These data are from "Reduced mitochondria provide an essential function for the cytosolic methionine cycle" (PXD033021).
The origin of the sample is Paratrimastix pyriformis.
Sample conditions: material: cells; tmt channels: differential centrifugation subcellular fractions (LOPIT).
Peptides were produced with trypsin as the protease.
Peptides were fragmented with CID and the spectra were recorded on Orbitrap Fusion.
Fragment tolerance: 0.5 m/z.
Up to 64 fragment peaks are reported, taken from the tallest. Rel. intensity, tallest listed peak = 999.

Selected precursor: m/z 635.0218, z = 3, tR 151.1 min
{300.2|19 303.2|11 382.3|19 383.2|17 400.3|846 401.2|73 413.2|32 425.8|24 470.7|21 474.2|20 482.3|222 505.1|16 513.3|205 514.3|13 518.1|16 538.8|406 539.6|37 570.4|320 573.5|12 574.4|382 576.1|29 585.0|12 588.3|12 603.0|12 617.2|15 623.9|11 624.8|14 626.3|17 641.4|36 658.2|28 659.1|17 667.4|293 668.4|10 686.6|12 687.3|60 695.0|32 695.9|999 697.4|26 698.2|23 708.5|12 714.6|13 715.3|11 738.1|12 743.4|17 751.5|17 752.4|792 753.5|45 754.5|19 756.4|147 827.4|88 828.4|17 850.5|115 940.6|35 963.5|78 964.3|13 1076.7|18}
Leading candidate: (+229.16)-ADSLAYLLADAGLPQR, probability 0.99
Mods: a TMT 6/10/11-plex tag on the N-terminus
Calculated monoisotopic mass: 1902.0414 Da
Backbone bonds with an ion: 9 of 15
Protein: F-box domain-containing protein (PAPYR_1809, A0ABQ8UY73)
Protein positions: 1706-1721
Protein's organism: Paratrimastix pyriformis
Measured neutral mass: 1902.044 Da
Marked peaks:
ion	m/z
y3	400.3
y3 isotope	401.2
b6++	425.8
y9++	470.7
b7++	482.3
y4	513.3
y4 isotope	514.3
b8++	538.8
y5	570.4
b9++	574.4
y6	641.4
b11++	667.4
b5	687.3
b12++	695.9
b13++	752.4
y7	756.4
y8	827.4
y8 isotope	828.4
b6	850.5
y9	940.6
b7	963.5
b7 isotope	964.3